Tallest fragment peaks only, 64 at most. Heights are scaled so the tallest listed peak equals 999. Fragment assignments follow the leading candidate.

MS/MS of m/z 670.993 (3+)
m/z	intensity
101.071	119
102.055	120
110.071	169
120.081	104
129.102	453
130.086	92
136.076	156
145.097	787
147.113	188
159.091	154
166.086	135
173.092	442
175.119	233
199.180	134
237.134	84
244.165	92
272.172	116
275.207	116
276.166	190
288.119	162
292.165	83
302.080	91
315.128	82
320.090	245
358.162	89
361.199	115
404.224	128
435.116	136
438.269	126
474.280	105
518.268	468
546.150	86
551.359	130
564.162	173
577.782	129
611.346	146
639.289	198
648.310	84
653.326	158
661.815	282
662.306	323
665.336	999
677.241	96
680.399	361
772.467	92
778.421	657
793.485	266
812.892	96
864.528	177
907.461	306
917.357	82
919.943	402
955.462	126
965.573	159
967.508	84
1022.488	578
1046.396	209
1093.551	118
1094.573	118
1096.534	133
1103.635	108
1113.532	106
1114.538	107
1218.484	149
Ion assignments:
m/z 147.113: y1+
m/z 275.207: y2+
m/z 438.269: y3+
m/z 551.359: y4+
m/z 680.399: y5+
m/z 793.485: y6+
m/z 864.528: y7+
m/z 965.573: y8+
m/z 812.892: y13++
m/z 919.943: y15++
m/z 955.462: y16++
m/z 173.092: b2+
m/z 288.119: b3+
m/z 917.357: b8+
m/z 1046.396: b9+
m/z 1218.484: b11+
m/z 129.102: y1-H2O+
m/z 130.086: y1-NH3+
m/z 474.280: y8-H2O++
m/z 145.097: a2+
m/z 102.055: imm E
m/z 110.071: imm H
m/z 136.076: imm Y
Proposed peptide: TADVDHDYETAIELYKK
Certainty: 0.99
Other contenders: none
Mods: none; Intensity explained: 39%; Backbone bonds with an ion: 13 of 16; Order not fixed by the main ion series: D5-Y8
Looks chimeric with: DGM[Oxidation]DELFNQTR [z=2] - y1+ 175.119, y2+ 276.166, b3+ 320.090, y3+ 404.224, b4+ 435.116, y4+ 518.268, b5+ 564.162, y5+ 665.336, b6+ 677.241, y6+ 778.421, y7+ 907.461, y8+ 1022.488

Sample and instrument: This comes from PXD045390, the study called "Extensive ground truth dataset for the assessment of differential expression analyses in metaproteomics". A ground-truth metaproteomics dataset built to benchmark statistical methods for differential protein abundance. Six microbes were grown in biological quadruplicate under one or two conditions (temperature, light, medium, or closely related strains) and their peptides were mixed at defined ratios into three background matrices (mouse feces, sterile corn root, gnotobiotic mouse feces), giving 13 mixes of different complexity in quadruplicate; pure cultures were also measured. For digestion, trypsin was used. Instrument: Orbitrap Exploris 480, HCD.